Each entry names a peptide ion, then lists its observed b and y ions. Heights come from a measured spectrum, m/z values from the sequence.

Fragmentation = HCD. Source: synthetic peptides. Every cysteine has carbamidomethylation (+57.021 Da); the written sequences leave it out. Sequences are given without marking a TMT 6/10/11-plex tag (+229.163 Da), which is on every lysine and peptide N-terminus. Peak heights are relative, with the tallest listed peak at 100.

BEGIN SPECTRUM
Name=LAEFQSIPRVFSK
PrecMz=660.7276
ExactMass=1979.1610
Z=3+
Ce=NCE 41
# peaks
343.254[63] <b1>
376.276[34] <y1>
414.291[44] <b2>
463.308[37] <y2>
481.803[26] <y6²⁺>
538.345[8] <y7²⁺>
543.334[100] <b3>
581.861[8] <y8²⁺>
610.376[49] <y3>
636.369[13] <b9²⁺>
645.890[5] <y9²⁺>
685.903[2] <b10²⁺>
690.402[48] <b4>
709.445[34] <y4>
719.424[29] <y10²⁺>
783.946[14] <y11²⁺>
802.954[3] <b12²⁺>
818.461[33] <b5>
819.464[55] <y12²⁺>
905.493[54] <b6>
962.598[12] <y6>
1018.577[12] <b7>
1162.715[6] <y8>
1290.773[3] <y9>
END SPECTRUM

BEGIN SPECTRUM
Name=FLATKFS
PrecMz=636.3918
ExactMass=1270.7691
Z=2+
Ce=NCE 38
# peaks
377.239[100] <b1>
448.276[26] <y6²⁺>
490.323[33] <b2>
510.336[34] <b5²⁺>
561.360[31] <b3>
583.871[23] <b6²⁺>
610.376[15] <y3>
662.407[14] <b4>
711.424[21] <y4>
782.461[32] <y5>
895.545[32] <y6>
END SPECTRUM

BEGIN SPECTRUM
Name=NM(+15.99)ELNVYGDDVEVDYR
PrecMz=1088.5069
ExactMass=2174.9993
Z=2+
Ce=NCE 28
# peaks
175.119[6] <y1>
338.182[100] <y2>
344.213[6] <b1>
453.209[6] <y3>
552.278[9] <y4>
620.291[6] <b3>
733.375[6] <b4>
780.389[22] <y6>
847.418[6] <b5>
895.416[16] <y7>
946.487[12] <b6>
1067.464[6] <y9>
1109.550[6] <b7>
1230.527[6] <y10>
1281.598[6] <b9>
1396.625[6] <b10>
1838.832[3] <b14>
END SPECTRUM

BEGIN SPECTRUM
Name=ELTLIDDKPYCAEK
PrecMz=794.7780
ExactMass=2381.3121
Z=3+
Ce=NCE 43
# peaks
359.213[100] <b1>
376.276[69] <y1>
472.297[51] <b2>
505.318[20] <y2>
573.345[68] <b3>
576.355[20] <y3>
677.384[37] <y7²⁺>
686.429[49] <b4>
693.916[7] <b8²⁺>
736.386[26] <y4>
799.513[24] <b5>
899.449[16] <y5>
914.540[27] <b6>
996.502[60] <y6>
1012.561[8] <y13²⁺>
1029.567[29] <b7>
END SPECTRUM

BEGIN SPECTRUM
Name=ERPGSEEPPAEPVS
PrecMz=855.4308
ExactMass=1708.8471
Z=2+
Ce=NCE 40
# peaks
205.118[12] <y2>
302.171[27] <y3>
359.213[2] <b1>
431.214[1] <y4>
507.756[28] <b7²⁺>
515.314[14] <b2>
556.283[100] <b8²⁺>
599.304[2] <y6>
604.809[25] <b9²⁺>
640.328[25] <b10²⁺>
669.388[1] <b4>
696.356[13] <y7>
704.849[24] <b11²⁺>
753.375[7] <b12²⁺>
756.420[2] <b5>
885.463[16] <b6>
954.441[2] <y9>
1014.505[31] <b7>
1111.558[3] <b8>
1208.611[1] <b9>
1279.648[3] <b10>
1408.691[7] <b11>
END SPECTRUM

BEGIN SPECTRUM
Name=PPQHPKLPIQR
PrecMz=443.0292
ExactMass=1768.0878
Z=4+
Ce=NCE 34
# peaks
175.119[5] <y1>
257.161[4] <y4²⁺>
303.178[1] <y2>
327.223[3] <b1>
345.200[8] <b4²⁺>
360.908[3] <y7³⁺>
381.906[10] <b6³⁺>
406.594[2] <y8³⁺>
416.262[2] <y3>
419.601[7] <b7³⁺>
489.646[1] <b9³⁺>
492.332[7] <y6²⁺>
513.314[21] <y4>
540.858[100] <y7²⁺>
552.334[42] <b3>
609.388[7] <y8²⁺>
626.398[3] <y5>
689.393[6] <b4>
721.943[1] <y10²⁺>
END SPECTRUM

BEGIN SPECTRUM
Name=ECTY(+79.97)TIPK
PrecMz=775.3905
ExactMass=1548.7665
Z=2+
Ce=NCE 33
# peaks
359.213[21] <b1>
376.276[11] <y1>
473.328[100] <y2>
519.243[9] <b2>
586.413[6] <y3>
620.291[6] <b3>
687.460[8] <y4>
863.321[6] <b4>
964.368[16] <b5>
1031.538[5] <y6>
1077.453[32] <b6>
1191.568[5] <y7>
END SPECTRUM

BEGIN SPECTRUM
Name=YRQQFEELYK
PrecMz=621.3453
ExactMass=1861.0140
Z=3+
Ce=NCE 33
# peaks
270.173[6] <y2²⁺>
275.171[11] <b2²⁺>
326.715[3] <y3²⁺>
339.200[17] <b3²⁺>
376.276[61] <y1>
393.234[4] <b1>
403.230[14] <b4²⁺>
476.764[13] <b5²⁺>
539.339[90] <y2>
541.285[61] <b6²⁺>
549.335[5] <b2>
605.806[100] <b7²⁺>
652.423[41] <y3>
662.348[37] <b8²⁺>
677.393[2] <b3>
735.401[4] <y9²⁺>
743.880[12] <b9²⁺>
781.466[27] <y4>
805.452[2] <b4>
910.508[10] <y5>
1057.577[4] <y6>
1081.563[2] <b6>
1323.689[2] <b8>
END SPECTRUM

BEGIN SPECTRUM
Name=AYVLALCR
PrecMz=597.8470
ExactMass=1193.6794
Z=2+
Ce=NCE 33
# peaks
175.119[81] <y1>
301.207[63] <b1>
335.150[10] <y2>
448.234[8] <y3>
464.271[43] <b2>
519.271[18] <y4>
563.339[62] <b3>
632.355[29] <y5>
676.423[68] <b4>
731.423[22] <y6>
747.460[100] <b5>
860.544[36] <b6>
894.487[39] <y7>
1020.575[8] <b7>
END SPECTRUM

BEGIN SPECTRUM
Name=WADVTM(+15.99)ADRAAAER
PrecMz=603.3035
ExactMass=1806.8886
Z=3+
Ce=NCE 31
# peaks
175.119[100] <y1>
304.162[5] <y2>
337.191[85] <y6²⁺>
375.199[5] <y3>
394.704[3] <y7²⁺>
416.250[13] <b1>
430.223[9] <y8²⁺>
446.236[10] <y4>
487.287[7] <b2>
517.273[18] <y5>
554.264[2] <y10²⁺>
602.314[88] <b3>
646.319[7] <b9²⁺>
673.374[8] <y6>
681.837[3] <b10²⁺>
696.830[14] <y13²⁺>
701.382[29] <b4>
717.356[17] <b11²⁺>
752.874[19] <b12²⁺>
802.430[20] <b5>
817.396[65] <b13²⁺>
949.465[5] <b6>
1135.529[14] <b8>
END SPECTRUM

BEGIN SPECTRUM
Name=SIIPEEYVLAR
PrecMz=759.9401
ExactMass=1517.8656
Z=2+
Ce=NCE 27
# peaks
175.119[36] <y1>
246.156[4] <y2>
317.202[32] <b1>
359.240[3] <y3>
430.286[48] <b2>
488.759[1] <y8²⁺>
543.370[100] <b3>
621.372[23] <y5>
750.414[19] <y6>
769.466[14] <b5>
898.508[16] <b6>
976.510[63] <y8>
1061.572[6] <b7>
1089.594[15] <y9>
1160.640[8] <b8>
1202.678[10] <y10>
1273.724[4] <b9>
1344.761[7] <b10>
END SPECTRUM

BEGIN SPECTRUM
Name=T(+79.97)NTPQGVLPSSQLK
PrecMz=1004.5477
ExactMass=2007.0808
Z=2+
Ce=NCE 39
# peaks
376.276[67] <y1>
411.184[12] <b1>
489.360[27] <y2>
501.313[2] <y7²⁺>
525.227[7] <b2>
617.418[10] <y3>
626.275[3] <b3>
691.914[2] <y11²⁺>
704.450[13] <y4>
791.482[7] <y5>
888.535[100] <y6>
1001.619[30] <y7>
1007.476[3] <b7>
1100.688[4] <y8>
1157.709[9] <y9>
1382.820[18] <y11>
END SPECTRUM

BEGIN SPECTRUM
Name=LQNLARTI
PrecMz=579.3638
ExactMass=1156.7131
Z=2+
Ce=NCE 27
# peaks
233.150[20] <y2>
343.254[40] <b1>
463.293[100] <b6²⁺>
513.817[40] <b7²⁺>
END SPECTRUM

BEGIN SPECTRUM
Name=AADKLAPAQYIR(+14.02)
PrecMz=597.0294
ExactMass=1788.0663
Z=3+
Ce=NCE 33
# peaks
189.135[72] <y1>
301.207[14] <b1>
302.219[5] <y2>
372.244[6] <b2>
381.219[5] <y6²⁺>
416.737[1] <y7²⁺>
422.768[18] <b4²⁺>
479.310[35] <b5²⁺>
487.271[60] <b3>
514.829[100] <b6²⁺>
563.355[4] <b7²⁺>
598.874[26] <b8²⁺>
651.908[59] <y9²⁺>
662.903[55] <b9²⁺>
709.422[5] <y10²⁺>
744.435[35] <b10²⁺>
744.940[62] <y11²⁺>
761.430[36] <y6>
800.977[11] <b11²⁺>
832.468[13] <y7>
945.552[4] <y8>
1028.651[3] <b6>
END SPECTRUM